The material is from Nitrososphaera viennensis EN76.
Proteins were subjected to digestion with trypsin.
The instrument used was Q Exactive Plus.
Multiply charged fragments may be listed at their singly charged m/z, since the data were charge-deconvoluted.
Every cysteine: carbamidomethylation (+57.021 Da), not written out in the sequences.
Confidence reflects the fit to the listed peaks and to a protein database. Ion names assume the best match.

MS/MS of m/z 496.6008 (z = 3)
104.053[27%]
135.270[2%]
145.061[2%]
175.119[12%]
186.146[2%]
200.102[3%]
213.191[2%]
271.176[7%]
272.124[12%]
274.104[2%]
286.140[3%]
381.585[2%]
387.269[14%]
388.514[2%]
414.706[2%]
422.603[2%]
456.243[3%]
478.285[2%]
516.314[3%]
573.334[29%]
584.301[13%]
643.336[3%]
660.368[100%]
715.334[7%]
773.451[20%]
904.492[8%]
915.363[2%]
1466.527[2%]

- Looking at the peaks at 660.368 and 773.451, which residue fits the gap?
  For a gap of 113.083, the match is leucine or isoleucine (L/I), with residue mass 113.084.

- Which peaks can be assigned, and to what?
  y1 +R	175.119
y3 +VL	387.269
y4 +E	516.314
y5 +G	573.334
y6 +S	660.368
y7 +L	773.451
y8 +M	904.492
b3 +VGD	272.124
b5 +LA	456.243
b6 +Q	584.301
y2-NH3	271.176
y6-NH3	643.336
internal SG	145.061
internal AQ	200.102
internal SGE	274.104
internal GDL	286.140
immonium M	104.053

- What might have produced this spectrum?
  VGDLAQMLSGEVLR
Probability: 99%